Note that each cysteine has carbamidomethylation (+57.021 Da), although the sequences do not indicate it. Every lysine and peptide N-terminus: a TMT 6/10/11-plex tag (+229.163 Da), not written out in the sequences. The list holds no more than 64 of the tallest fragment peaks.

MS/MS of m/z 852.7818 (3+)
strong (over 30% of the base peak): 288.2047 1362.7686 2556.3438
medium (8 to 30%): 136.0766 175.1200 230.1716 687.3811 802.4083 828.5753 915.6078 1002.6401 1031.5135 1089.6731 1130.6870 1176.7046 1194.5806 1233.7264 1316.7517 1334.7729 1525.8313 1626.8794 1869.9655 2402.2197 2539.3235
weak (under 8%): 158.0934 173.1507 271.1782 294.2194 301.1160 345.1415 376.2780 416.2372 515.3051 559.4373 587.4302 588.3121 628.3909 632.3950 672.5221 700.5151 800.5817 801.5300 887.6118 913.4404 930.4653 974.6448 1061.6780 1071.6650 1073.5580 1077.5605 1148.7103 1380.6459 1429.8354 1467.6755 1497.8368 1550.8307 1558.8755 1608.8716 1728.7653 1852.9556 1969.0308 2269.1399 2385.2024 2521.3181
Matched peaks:
- y(1), 175.12
- y(2), 288.20
- y(5), 588.31
- y(6), 687.38
- y(7), 802.41
- y(8), 930.47
- y(9), 1031.51
- y(10), 1194.58
- y(12), 1380.65
- y(13), 1467.68
- y(16), 1728.77
- b(1), 587.43
- b(1)++, 294.22
- b(2), 700.52
- b(3), 828.58
- b(4), 915.61
- b(5), 1002.64
- b(6), 1089.67
- b(7), 1176.70
- b(8), 1233.73
- b(9), 1362.77
- b(10), 1525.83
- b(11), 1626.88
- b(13), 1869.97
- b(14), 1969.03
- b(16)++, 1077.56
- b(17), 2269.14
- y(1)-NH3, 158.09
- y(2)-NH3, 271.18
- y(8)-NH3, 913.44
- b(6)-H2O, 1071.67
- b(11)-H2O, 1608.87
- b(13)-NH3, 1852.96
- a(1), 559.44
- a(2), 672.52
- a(3), 800.58
- a(4), 887.61
- a(5), 974.64
- a(6), 1061.68
- a(7), 1148.71
- a(9), 1334.77
- a(10), 1497.84
- precursor, 2556.34
- int AND, 301.12
- int TQD, 345.14
- immonium Y, 136.08
- cleaved tag, 230.17
Sequences that fit:
#1 KLQSSSSGEYTQDVANDIR	firm
PTMs: only the fixed ones
Formula: C102[13C]8H180N28[15N]2O39
Theoretical neutral mass: 2555.3233 Da
Mass error: +0.1 ppm
Share of listed intensity explained: 82%
Cleavages seen: 17 of 18
Protein match: Succinate dehydrogenase flavoprotein subunit (sdhA, Q0K8F9)
Location: 450-468

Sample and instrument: This sample is of Cupriavidus necator H16 origin. The sample: strain: H16; material: cells. The protein sample was treated with trypsin for digestion. Acquired on Q Exactive. Processing: isotope clusters collapsed and converted to charge 1; other peaks left as measured.